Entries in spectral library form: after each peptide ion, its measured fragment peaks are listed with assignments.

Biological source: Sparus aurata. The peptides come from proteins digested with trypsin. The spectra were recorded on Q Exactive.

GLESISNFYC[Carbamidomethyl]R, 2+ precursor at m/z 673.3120
(99.47 119)
(104.42 120)
(120.08 190) <F immonium>
(127.09 238)
(143.12 999) <a2>
(144.32 197)
(159.09 158)
(171.11 330) <b2>
(226.44 137)
(369.18 245) <b4-18>
(394.92 150)
(645.28 151) <y4>
(759.32 198) <y5>
(846.35 718) <y6>
(852.29 165)
(954.74 180)
(1046.47 211) <y8>
Chance of being right: 99%

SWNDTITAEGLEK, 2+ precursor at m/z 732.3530
(101.07 366)
(102.06 132) <E immonium>
(104.05 158)
(110.07 153)
(115.05 147)
(120.08 339)
(129.10 640) <y1-18>
(130.09 259) <y1-17>
(132.08 205)
(136.08 242)
(145.10 158)
(147.11 489) <y1>
(159.09 110) <W immonium>
(173.09 194)
(175.12 135)
(187.09 267)
(197.13 118)
(218.15 220)
(226.12 118)
(242.15 216)
(246.12 744) <a2>
(260.20 116)
(274.12 428) <b2>
(446.26 216) <y4>
(646.34 157) <y6>
(696.37 161)
(700.84 999)
(747.38 366) <y7>
(850.44 161)
(859.36 112)
(860.47 215) <y8>
(875.35 157)
(961.52 183) <y9>
(972.44 166)
(988.44 133)
(1052.50 115)
(1076.54 185) <y10>
(1100.49 110)
(1133.64 110)
(1190.59 371) <y11>
Chance of being right: 98%

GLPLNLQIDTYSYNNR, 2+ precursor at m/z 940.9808
(136.08 210) <Y immonium>
(143.12 127) <a2>
(147.11 123)
(171.11 106) <b2>
(175.12 179) <y1>
(183.15 408) <internal LP-28>
(200.14 87) <internal LN-28>
(201.12 88)
(211.14 322) <internal LP>
(215.14 108)
(228.13 153) <internal LN>
(268.16 203) <b3>
(315.16 161)
(325.18 779) <internal PLN>
(356.19 139) <internal NLQ>
(410.27 120)
(438.27 289) <internal LPLN>
(442.03 105)
(478.26 215) <b5-17>
(533.29 155)
(549.30 100)
(566.27 93) <y4>
(566.33 231) <internal PLNLQ>
(602.27 116)
(653.30 316) <y5>
(746.40 115)
(808.86 95)
(816.36 214) <y6>
(847.41 123) <y14-17(2+)>
(855.92 122) <y14(2+)>
(856.42 220) <y14(2+) M+1>
(917.41 476) <y7>
(1032.43 999) <y8>
(1145.52 797) <y9>
(1255.56 102) <y10-18>
(1256.55 162) <y10-17>
(1273.57 936) <y10>
(1386.65 380) <y11>
(1500.70 401) <y12>
(1710.83 103) <y14>
Chance of being right: 99%

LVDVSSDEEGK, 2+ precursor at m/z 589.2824
(84.08 123) <K-17 immonium>
(86.10 764) <L/I immonium>
(129.10 771) <y1-18>
(136.07 61)
(141.10 92)
(147.11 66) <y1>
(169.10 171)
(185.16 999) <a2>
(187.11 118) <y2-17>
(204.13 98) <y2>
(213.16 318) <b2>
(215.10 73) <internal VD>
(240.13 77)
(245.08 31) <internal DE>
(247.14 36)
(292.16 100)
(315.16 62) <y3-18>
(328.18 283) <b3>
(333.17 79) <y3>
(399.26 34)
(428.21 34)
(435.25 40)
(444.26 127)
(462.22 75) <y4>
(508.31 50)
(527.28 64)
(569.31 109)
(577.24 57) <y5>
(640.36 38)
(664.27 117) <y6>
(675.34 271)
(710.86 101)
(746.38 82)
(746.88 85)
(751.30 349) <y7>
(790.46 36)
(850.37 136) <y8>
(887.51 403)
(965.40 557) <y9>
(1064.47 56) <y10>
Chance of being right: 99%

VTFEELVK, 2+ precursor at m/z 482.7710
(70.07 168)
(72.08 912) <V immonium>
(74.06 57) <T immonium>
(84.04 62) <E-18 immonium>
(84.08 106) <K-17 immonium>
(86.10 999) <L/I immonium>
(102.05 50) <E immonium>
(110.07 46)
(120.08 467) <F immonium>
(128.11 147)
(129.10 147) <y1-18>
(130.09 67) <y1-17>
(136.08 47)
(143.12 66)
(147.11 119) <y1>
(155.12 35)
(171.11 83)
(173.13 304) <a2>
(175.12 43)
(197.13 53)
(199.18 98)
(201.12 161) <b2>
(215.14 42)
(221.13 63) <internal TF-28>
(227.17 40)
(246.18 62) <y2>
(249.12 51) <internal TF>
(261.15 105)
(277.12 56) <internal FE>
(359.26 37) <y3>
(406.16 92) <internal FEE>
(417.24 60)
(488.31 51) <y4>
(519.24 57) <internal FEEL>
(530.33 49)
(617.35 64) <y5>
(645.35 47)
(764.41 176) <y6>
(849.44 58)
(865.46 93) <y7>
Chance of being right: 99%